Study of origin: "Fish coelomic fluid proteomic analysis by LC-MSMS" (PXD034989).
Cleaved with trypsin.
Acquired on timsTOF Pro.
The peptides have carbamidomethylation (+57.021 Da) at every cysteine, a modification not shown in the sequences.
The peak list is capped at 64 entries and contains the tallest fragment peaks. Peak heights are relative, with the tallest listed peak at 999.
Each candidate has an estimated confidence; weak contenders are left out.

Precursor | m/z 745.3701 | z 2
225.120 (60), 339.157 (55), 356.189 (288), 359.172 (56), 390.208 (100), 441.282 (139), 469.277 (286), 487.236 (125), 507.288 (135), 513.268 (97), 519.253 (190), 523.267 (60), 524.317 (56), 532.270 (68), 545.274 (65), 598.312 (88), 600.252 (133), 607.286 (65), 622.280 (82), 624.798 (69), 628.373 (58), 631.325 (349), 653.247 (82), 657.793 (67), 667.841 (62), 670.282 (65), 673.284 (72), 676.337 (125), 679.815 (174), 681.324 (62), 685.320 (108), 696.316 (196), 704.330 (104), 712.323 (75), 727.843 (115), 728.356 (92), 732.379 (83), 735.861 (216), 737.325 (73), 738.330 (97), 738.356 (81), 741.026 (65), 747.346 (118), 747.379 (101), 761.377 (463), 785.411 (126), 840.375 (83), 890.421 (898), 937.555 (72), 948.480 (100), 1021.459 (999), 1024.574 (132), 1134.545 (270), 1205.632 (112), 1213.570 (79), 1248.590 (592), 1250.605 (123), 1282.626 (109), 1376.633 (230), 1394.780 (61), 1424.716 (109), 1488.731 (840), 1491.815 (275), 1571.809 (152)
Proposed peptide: LQNLMEEIESQR [firm, 99%]
Chemical formula: C61H104N18O23S
Cleavages seen: 8 of 11
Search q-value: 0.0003
Neutral mass: 1488.726 Da
Order not shown by the fragments: E7-I8, S10-R12
Identified fragments:
225.120 60 b2-NH3
339.157 55 n/a
356.189 288 b3
359.172 56 internal NLM
390.208 100 y3
441.282 139 a4
469.277 286 b4
487.236 125 internal QNLM
507.288 135 n/a
513.268 97 n/a
519.253 190 y4
523.267 60 n/a
524.317 56 n/a
532.270 68 n/a
545.274 65 n/a
598.312 88 n/a
600.252 133 n/a
607.286 65 n/a
622.280 82 n/a
624.798 69 y10++
628.373 58 n/a
631.325 349 n/a
653.247 82 n/a
657.793 67 n/a
667.841 62 n/a
670.282 65 n/a
673.284 72 n/a
676.337 125 n/a
679.815 174 y11-H2O++
681.324 62 n/a
685.320 108 n/a
696.316 196 n/a
704.330 104 n/a
712.323 75 n/a
727.843 115 n/a
728.356 92 n/a
732.379 83 n/a
735.861 216 n/a
737.325 73 n/a
738.330 97 n/a
738.356 81 n/a
741.026 65 n/a
747.346 118 n/a
747.379 101 n/a
761.377 463 y6
785.411 126 n/a
840.375 83 n/a
890.421 898 y7
937.555 72 n/a
948.480 100 n/a
1021.459 999 y8
1024.574 132 n/a
1134.545 270 y9
1205.632 112 n/a
1213.570 79 n/a
1248.590 592 y10
1250.605 123 n/a
1282.626 109 n/a
1376.633 230 y11
1394.780 61 n/a
1424.716 109 n/a
1488.731 840 n/a
1491.815 275 n/a
1571.809 152 n/a